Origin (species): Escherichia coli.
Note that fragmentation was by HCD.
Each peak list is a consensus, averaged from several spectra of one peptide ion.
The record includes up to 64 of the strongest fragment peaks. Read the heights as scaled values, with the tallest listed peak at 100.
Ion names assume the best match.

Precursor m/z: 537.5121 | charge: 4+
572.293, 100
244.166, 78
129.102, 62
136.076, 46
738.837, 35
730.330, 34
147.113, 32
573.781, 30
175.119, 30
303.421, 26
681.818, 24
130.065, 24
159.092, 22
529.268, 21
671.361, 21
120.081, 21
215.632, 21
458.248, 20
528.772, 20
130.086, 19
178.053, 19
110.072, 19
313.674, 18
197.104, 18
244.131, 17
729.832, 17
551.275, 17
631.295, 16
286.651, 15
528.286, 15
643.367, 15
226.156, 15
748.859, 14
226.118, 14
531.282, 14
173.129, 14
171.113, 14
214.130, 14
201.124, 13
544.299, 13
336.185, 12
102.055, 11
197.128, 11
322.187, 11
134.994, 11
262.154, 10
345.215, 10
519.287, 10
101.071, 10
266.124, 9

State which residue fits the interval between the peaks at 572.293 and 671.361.
For a gap of 99.068, the match is valine (V), with residue mass 99.068.

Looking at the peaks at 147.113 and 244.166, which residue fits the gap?
The difference is 97.053, which corresponds to proline (P), residue mass 97.053.

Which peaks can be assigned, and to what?
572.293 b(5); 244.166 y(2); 129.102 y(1)-H2O; 738.837 y(12)++; 730.330 y(12)-NH3++; 147.113 y(1); 573.781 y(9)++; 681.818 y(11)++; 159.092 immonium W; 671.361 b(6); 120.081 immonium F; 458.248 b(4); 130.086 y(1)-NH3; 197.104 b(2)-NH3; 729.832 y(12)-H2O++; 631.295 y(10)++; 286.651 b(5)++; 643.367 a(6); 226.156 y(2)-H2O; 214.130 b(2); 544.299 a(5); 336.185 b(6)++; 102.055 immonium E; 345.215 y(3); 101.071 immonium Q

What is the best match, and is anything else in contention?
GRPFNVNTDSRDEQWTPK
How sure: 99%